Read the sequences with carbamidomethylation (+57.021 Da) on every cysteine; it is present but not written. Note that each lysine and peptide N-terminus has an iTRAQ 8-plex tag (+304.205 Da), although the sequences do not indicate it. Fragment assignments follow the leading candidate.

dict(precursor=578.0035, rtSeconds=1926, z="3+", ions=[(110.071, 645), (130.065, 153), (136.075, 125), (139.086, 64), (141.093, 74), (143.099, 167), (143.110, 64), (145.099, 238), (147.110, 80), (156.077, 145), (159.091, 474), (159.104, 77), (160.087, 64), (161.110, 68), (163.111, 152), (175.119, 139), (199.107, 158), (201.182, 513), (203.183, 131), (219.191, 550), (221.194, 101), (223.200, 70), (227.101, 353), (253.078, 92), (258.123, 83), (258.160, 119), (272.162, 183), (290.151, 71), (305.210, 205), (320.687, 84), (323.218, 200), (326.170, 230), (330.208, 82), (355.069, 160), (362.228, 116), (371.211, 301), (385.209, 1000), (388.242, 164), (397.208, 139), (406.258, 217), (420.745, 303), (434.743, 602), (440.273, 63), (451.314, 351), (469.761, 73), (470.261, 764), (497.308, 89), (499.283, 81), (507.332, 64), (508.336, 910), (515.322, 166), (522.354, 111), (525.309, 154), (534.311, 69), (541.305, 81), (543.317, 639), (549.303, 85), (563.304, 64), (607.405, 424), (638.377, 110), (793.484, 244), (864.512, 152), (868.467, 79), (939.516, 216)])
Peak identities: {"y1": 451.314, "y2": 508.336, "y3": 607.405, "y4": 793.484, "y5": 864.512, "b1": 406.258, "b2": 543.317, "b2^2+": 272.162, "b3^2+": 320.687, "b4^2+": 385.209, "b5^2+": 434.743, "b6": 939.516, "b6^2+": 470.261, "b7^2+": 563.304, "b2-H2O": 525.309, "a2": 515.322, "PE-CO internal": 199.107, "PE internal": 227.101, "AW internal": 258.123, "PEV internal": 326.170, "PEVA internal": 397.208, "H immonium": 110.071, "W immonium": 159.091, "tag ion": 305.210}
Candidates, best first:
1. THPEVAWVGK 99%
Calculated mass: 1730.9929 Da
Precursor mass error: -2.4 ppm
Intensity explained: 61%
Bond coverage: 9 of 9

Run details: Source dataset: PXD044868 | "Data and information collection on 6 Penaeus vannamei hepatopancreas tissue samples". Taxonomy: Penaeus vannamei. Sample conditions: material: hepatopancreas; treatment: white spot syndrome virus infection; time: 12 h post infection. Protein cleavage by trypsin. The mass spectrometer used for acquisition was Q Exactive HF.